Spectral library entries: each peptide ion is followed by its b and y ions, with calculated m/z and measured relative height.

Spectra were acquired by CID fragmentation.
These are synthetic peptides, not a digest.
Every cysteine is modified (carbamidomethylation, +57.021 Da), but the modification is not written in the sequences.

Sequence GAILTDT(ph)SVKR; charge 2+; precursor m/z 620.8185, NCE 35
```text
175.119: 50 y1
242.150: 480 b3
303.214: 100 y2
355.234: 150 b4
393.181: 30 y6^2
402.282: 90 y3
443.705: 170 y7^2
456.282: 140 b5
489.314: 480 y4
500.247: 999 y8^2
533.763: 40 b10^2
556.789: 460 y9^2
592.308: 110 y10^2
670.328: 300 y5
752.323: 30 b7
785.355: 320 y6
886.403: 819 y7
938.423: 20 b9
999.487: 300 y8
1066.518: 30 b10
1112.571: 10 y9
```

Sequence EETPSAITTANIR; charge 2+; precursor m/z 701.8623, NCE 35
```text
259.092: 20 b2
288.203: 40 y2
360.140: 90 b3
402.246: 130 y3
430.253: 10 y8^2
457.193: 50 b4
473.283: 340 y4
473.769: 20 y9^2
522.296: 370 y10^2
544.225: 70 b5
572.820: 300 y11^2
574.331: 160 y5
615.262: 80 b6
637.341: 30 y12^2
675.378: 999 y6
728.346: 130 b7
788.462: 430 y7
829.394: 50 b8
859.500: 130 y8
930.441: 110 b9
946.532: 160 y9
1001.479: 40 b10
1043.584: 490 y10
1115.521: 30 b11
1144.632: 60 y11
1228.606: 80 b12
```

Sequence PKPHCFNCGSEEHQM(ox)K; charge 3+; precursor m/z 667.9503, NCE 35
```text
226.155: 60 b2
294.148: 20 y2
384.187: 10 b6^2
422.207: 30 y3
441.208: 10 b7^2
460.267: 20 b4
481.206: 20 y8^2
521.223: 30 b8^2
559.266: 40 y4
561.221: 40 y9^2
593.250: 260 b10^2
618.243: 40 y10^2
620.297: 30 b5
688.308: 20 y5
722.293: 40 b12^2
771.792: 50 y12^2
790.822: 60 b13^2
817.351: 20 y6
840.322: 60 y13^2
854.851: 10 b14^2
881.409: 60 b7
888.848: 999 y14^2
904.383: 10 y7
928.369: 20 b15^2
961.404: 20 y8
```

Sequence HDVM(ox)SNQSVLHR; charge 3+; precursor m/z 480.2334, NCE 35
```text
156.593: 45 y2^2
175.119: 164 y1
213.135: 75 y3^2
250.102: 75 b4^2
253.093: 134 b2
262.669: 45 y4^2
293.618: 30 b5^2
306.185: 75 y5^2
312.178: 283 y2
350.640: 268 b6^2
352.162: 164 b3
370.214: 89 y6^2
414.669: 820 b7^2
425.262: 999 y3
427.236: 164 y7^2
458.185: 432 b8^2
470.752: 969 y8^2
499.197: 567 b4
507.719: 45 b9^2
524.330: 611 y4
544.269: 89 y9^2
564.261: 30 b10^2
586.229: 119 b5
593.803: 209 y10^2
611.362: 879 y5
632.791: 134 b11^2
651.317: 418 y11^2
700.272: 239 b6
739.421: 179 y6
828.331: 104 b7
915.362: 60 b8
1014.431: 45 b9
1127.515: 30 b10
```

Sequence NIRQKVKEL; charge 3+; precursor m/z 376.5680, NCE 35
```text
132.102: 40 y1
228.134: 80 b2
244.658: 20 y4^2
320.698: 40 b5^2
384.235: 20 b3
389.239: 80 y3
434.280: 280 b7^2
450.785: 999 y7^2
488.308: 180 y4
498.801: 619 b8^2
512.294: 460 b4
616.403: 20 y5
640.389: 40 b5
739.457: 40 b6
```

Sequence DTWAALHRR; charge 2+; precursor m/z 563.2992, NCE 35
```text
175.119: 60 y1
362.222: 10 y6^2
403.161: 20 b3
455.262: 40 y7^2
468.279: 20 y3
474.198: 20 b4
476.243: 30 b8^2
505.786: 999 y8^2
545.235: 110 b5
581.363: 10 y4
951.480: 80 b8
```

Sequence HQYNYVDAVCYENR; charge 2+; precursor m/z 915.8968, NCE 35
```text
266.125: 90 b2
289.162: 80 y2
418.204: 50 y3
429.188: 70 b3
543.231: 90 b4
581.268: 170 y4
701.806: 20 y11^2
706.294: 250 b5
707.298: 90 b11^2
741.298: 639 y5
771.820: 20 b12^2
783.338: 20 y12^2
805.363: 300 b6
828.841: 50 b13^2
840.367: 270 y6
847.367: 160 y13^2
911.404: 200 y7
920.390: 30 b7
991.427: 110 b8
1026.431: 729 y8
1090.495: 330 b9
1125.499: 549 y9
1250.526: 80 b10
1288.563: 270 y10
1402.606: 420 y11
1413.589: 60 b11
1542.632: 100 b12
1565.669: 999 y12
1656.675: 30 b13
1693.728: 70 y13
```

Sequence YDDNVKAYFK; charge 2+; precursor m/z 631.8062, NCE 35
```text
279.098: 340 b2
294.181: 340 y2
328.692: 20 y5^2
368.169: 10 b6^2
378.226: 20 y6^2
394.124: 749 b3
403.688: 10 b7^2
435.248: 160 y7^2
457.245: 529 y3
485.219: 200 b8^2
492.761: 779 y8^2
508.167: 20 b4
528.282: 999 y4
550.275: 300 y9^2
558.753: 90 b9^2
607.236: 70 b5
656.377: 30 y5
735.331: 440 b6
755.445: 40 y6
806.368: 280 b7
869.488: 400 y7
969.431: 310 b8
984.515: 859 y8
1099.542: 170 y9
1116.500: 340 b9
```

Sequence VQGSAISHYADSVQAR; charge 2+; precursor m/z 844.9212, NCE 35
```text
372.188: 20 b4
374.215: 50 y3
390.704: 110 b8^2
443.225: 20 b5
473.283: 40 y4
523.754: 40 y9^2
556.309: 40 b6
560.315: 619 y5
567.270: 50 y10^2
608.783: 20 b12^2
623.812: 40 y11^2
643.341: 20 b7
658.318: 20 b13^2
659.331: 70 y12^2
675.342: 150 y6
702.847: 70 y13^2
722.347: 40 b14^2
731.358: 500 y14^2
746.379: 370 y7
780.400: 160 b8
795.387: 80 y15^2
909.442: 529 y8
943.463: 200 b9
1014.500: 100 b10
1046.501: 500 y9
1129.527: 490 b11
1133.533: 999 y10
1216.559: 40 b12
1246.617: 270 y11
1315.628: 40 b13
1317.655: 80 y12
1404.687: 20 y13
1443.686: 40 b14
1461.708: 150 y14
1514.723: 40 b15
```